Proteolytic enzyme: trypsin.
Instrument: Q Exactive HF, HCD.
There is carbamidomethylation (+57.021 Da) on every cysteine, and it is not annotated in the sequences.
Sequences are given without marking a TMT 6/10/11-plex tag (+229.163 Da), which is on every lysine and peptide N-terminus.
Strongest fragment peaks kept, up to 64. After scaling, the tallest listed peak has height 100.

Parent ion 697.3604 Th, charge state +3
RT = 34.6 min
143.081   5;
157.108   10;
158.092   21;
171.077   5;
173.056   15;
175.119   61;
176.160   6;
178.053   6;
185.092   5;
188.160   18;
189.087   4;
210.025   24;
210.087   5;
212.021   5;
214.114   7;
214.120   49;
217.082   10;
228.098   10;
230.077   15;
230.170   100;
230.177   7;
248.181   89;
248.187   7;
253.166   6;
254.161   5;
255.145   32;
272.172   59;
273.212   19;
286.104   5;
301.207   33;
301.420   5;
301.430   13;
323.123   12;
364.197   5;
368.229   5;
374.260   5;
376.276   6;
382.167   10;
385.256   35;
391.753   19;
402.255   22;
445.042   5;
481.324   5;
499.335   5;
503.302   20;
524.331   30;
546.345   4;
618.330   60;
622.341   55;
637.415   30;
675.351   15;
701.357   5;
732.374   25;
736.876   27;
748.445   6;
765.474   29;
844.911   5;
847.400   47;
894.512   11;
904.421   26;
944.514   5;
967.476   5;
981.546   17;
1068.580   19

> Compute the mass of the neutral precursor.
First m/z − 1.00728, then × 3: 2089.059 Da.

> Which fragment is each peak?
157.108 y1-H2O
158.092 y1-NH3
171.077 internal-TS-H2O
173.056 internal-DG
175.119 y1
189.087 internal-TS
217.082 internal-TD
230.077 internal-DGG
230.170 whole tag
254.161 y2-H2O
255.145 y2-NH3
272.172 y2
273.212 a1
301.207 b1
368.229 y3-NH3
374.260 a2
385.256 y3
391.753 y6++
402.255 b2
503.302 b3
524.331 y4-NH3
618.330 b4
622.341 y11++
637.415 y5-NH3
675.351 b5
732.374 b6
736.876 y14++
765.474 y6-NH3
844.911 y16++
847.400 b7
894.512 y7-NH3
904.421 b8
981.546 y8-NH3
1068.580 y9-NH3

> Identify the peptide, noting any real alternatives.
ATTDGGDGTSSEQIRIPR
Probability correct: 99%

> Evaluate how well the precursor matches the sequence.
From the calculated m/z, 697.3607, an error of -0.4 ppm follows.